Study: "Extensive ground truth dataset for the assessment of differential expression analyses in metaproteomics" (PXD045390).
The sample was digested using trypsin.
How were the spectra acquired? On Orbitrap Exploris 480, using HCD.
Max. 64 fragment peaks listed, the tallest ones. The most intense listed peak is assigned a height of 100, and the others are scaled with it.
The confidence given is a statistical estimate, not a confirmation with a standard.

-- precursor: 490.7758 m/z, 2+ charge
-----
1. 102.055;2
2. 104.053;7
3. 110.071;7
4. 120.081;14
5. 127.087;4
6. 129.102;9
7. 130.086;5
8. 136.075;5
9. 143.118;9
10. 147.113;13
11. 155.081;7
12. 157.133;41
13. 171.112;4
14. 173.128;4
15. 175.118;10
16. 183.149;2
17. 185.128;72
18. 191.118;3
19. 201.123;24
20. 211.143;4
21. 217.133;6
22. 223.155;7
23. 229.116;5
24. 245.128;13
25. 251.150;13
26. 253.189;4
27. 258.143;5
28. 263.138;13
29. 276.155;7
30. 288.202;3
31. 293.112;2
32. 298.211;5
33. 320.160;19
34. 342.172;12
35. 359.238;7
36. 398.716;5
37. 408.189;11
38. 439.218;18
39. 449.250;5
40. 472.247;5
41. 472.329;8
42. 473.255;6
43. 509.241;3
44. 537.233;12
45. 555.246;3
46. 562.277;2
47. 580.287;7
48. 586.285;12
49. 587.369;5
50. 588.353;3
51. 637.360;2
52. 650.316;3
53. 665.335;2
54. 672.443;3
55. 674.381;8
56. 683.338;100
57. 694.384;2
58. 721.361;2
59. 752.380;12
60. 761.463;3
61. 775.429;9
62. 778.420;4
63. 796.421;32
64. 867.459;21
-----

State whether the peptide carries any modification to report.
No, nothing to report.

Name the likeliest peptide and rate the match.
LALPFYEK [99%]

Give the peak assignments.
imm(E) = 102.055 | imm(F) = 120.081 | y1-H2O+ = 129.102 | y1-NH3+ = 130.086 | imm(Y) = 136.075 | y1+ = 147.113 | a2+ = 157.133 | int LP-CO = 183.149 | b2+ = 185.128 | int LP = 211.143 | int PF-CO = 217.133 | int PF = 245.128 | y2-H2O+ = 258.143 | y2+ = 276.155 | int YE = 293.112 | b3+ = 298.211 | y5++ = 342.172 | y6++ = 398.716 | int PFY = 408.189 | y3+ = 439.218 | int PFYE = 537.233 | y4+ = 586.285 | y5+ = 683.338 | y6+ = 796.421 | y7+ = 867.459
Likely also present: HLPTMLTSDLALR (3+, m/z 489.94): y1+ = 175.118 | b2+ = 251.150 | y2+ = 288.202 | y3+ = 359.238 | b4+ = 449.250 | b5+ = 580.287 | y6+ = 674.381 | y7+ = 775.429